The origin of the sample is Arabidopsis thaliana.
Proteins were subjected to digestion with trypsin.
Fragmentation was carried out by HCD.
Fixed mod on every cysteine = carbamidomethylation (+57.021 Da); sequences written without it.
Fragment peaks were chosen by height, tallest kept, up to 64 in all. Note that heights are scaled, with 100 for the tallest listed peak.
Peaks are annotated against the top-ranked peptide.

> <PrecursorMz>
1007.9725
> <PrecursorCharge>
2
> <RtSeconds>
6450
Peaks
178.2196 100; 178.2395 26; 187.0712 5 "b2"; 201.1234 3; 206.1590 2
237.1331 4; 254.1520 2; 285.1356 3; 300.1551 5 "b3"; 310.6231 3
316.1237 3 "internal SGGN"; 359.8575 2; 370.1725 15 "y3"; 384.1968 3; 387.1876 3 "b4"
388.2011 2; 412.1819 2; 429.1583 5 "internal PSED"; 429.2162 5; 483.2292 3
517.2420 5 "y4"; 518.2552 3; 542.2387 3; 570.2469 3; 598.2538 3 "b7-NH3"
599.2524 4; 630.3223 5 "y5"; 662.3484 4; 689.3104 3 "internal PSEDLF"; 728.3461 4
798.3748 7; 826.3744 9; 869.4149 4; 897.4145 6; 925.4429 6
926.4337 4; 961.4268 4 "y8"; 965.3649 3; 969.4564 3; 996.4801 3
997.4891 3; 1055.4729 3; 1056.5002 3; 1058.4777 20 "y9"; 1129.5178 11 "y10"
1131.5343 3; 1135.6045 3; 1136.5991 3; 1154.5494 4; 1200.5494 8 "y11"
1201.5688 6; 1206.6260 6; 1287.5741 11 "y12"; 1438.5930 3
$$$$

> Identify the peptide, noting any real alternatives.
DALSGGNLSAAPSEDLFHVD (99%)

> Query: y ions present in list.
y3, y4, y5, y8, y9, y10, y11 and y12.

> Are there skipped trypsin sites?
Missed cleavages: none.